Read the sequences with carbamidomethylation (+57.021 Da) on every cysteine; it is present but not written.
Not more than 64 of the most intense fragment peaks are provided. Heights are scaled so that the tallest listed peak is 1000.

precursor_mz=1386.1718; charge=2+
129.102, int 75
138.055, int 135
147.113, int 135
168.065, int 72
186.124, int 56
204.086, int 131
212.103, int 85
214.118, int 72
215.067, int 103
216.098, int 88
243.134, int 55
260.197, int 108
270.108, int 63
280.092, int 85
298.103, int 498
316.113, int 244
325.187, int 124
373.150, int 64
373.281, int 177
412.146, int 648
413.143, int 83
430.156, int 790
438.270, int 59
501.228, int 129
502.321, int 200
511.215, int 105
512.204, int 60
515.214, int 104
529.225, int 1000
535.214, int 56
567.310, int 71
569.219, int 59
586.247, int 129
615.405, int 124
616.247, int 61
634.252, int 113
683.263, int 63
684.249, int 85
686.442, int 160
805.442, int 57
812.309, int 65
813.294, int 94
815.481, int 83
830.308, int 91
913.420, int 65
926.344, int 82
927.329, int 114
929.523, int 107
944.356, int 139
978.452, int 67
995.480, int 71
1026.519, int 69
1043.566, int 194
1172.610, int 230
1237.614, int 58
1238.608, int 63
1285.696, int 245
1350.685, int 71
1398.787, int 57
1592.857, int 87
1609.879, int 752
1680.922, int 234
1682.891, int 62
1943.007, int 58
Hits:
- [Formyl]-DATNVGDEGGFAPNILENNEALELLK (fairly confident)
Source protein: Beta-enolase (Eno3, P21550); Protein positions: 203-228; Organism: Mus musculus; Neutral mass: 2770.329 Da; Stretches of unproven order: D1-A2, D7-E8, P13-N14
Annotation: 147.11 y1; 260.20 y2; 373.28 y3; 502.32 y4; 615.41 y5; 686.44 y6; 815.48 y7; 929.52 y8; 1043.57 y9; 1172.61 y10; 1285.70 y11; 1398.79 y12; 1609.88 y14; 805.44 y14^2; 1680.92 y15; 215.07 b2; 316.11 b3; 430.16 b4; 529.23 b5; 586.25 b6; 830.31 b8; 944.36 b10; 129.10 y1-18; 1592.86 y14-17; 298.10 b3-18; 412.15 b4-18; 511.22 b5-18; 512.20 b5-17; 569.22 b6-17; 683.26 b7-18; 684.25 b7-17; 812.31 b8-18; 813.29 b8-17; 926.34 b10-18; 927.33 b10-17; 501.23 a5; 186.12 NV-28 internal; 212.10 PN internal; 214.12 NV internal; 216.10 TN internal; 243.13 LE internal; 325.19 PNI internal; 438.27 PNIL internal; 567.31 PNILE internal

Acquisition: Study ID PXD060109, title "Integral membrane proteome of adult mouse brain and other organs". The sample is from Mus musculus. Conditions of this sample: genotype: wild type; material: skeletal muscle; extract: integral membrane fraction (carbonate-extracted); time: adult. The proteins were cleaved with trypsin.